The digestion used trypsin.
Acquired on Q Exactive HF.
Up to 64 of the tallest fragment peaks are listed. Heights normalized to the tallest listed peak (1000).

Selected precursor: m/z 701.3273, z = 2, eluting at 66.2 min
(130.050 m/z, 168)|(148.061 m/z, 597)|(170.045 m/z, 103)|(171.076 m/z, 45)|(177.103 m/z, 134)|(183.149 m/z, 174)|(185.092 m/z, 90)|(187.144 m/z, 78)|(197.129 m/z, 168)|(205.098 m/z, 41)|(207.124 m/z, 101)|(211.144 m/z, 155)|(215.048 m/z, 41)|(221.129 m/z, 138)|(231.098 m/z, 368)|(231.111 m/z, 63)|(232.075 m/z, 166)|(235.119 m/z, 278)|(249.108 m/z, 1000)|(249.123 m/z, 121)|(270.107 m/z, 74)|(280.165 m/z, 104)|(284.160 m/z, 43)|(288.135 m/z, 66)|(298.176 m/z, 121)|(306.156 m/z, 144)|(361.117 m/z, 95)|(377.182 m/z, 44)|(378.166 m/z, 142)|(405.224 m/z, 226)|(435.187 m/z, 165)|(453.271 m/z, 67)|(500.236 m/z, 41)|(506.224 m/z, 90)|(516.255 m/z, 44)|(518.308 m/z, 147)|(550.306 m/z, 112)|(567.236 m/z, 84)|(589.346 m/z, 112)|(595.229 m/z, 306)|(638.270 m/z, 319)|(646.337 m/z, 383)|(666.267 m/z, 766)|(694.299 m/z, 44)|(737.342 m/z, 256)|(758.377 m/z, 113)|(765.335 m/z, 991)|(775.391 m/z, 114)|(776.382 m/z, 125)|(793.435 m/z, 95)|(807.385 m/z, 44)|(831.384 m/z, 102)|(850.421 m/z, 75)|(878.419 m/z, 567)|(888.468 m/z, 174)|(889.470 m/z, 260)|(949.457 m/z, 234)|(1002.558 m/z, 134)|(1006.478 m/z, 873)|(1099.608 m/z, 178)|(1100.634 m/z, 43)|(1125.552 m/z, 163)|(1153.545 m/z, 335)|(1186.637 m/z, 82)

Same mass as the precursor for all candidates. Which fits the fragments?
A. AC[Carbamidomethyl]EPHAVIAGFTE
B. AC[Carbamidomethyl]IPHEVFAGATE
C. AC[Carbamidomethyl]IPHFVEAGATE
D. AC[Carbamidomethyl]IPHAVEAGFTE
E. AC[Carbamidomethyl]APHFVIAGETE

A: AC[Carbamidomethyl]EPHAVIAGFTE. Matches among the b and y ions: 11 for A, 5 for B, 4 for C, 7 for D and 4 for E.

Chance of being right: 99%
What each peak is:
148.061: y1 +E
249.108: y2 +T
232.075: b2 +AC[Carbamidomethyl]
361.117: b3 +E
595.229: b5 +PH
666.267: b6 +A
765.335: b7 +V
878.419: b8 +I
949.457: b9 +A
1006.478: b10 +G
1153.545: b11 +F
130.050: y1-H2O
231.098: y2-H2O
378.166: y3-H2O
435.187: y4-H2O
506.224: y5-H2O
567.236: a5
638.270: a6
737.342: a7
850.421: a8
1125.552: a11
177.103: int GF-CO
205.098: int GF
207.124: int PH-CO
221.129: int FT-CO
231.111: int FT-H2O
235.119: int PH
249.123: int FT
306.156: int PHA
377.182: int AGFT
405.224: int PHAV
518.308: int PHAVI
589.346: int PHAVIA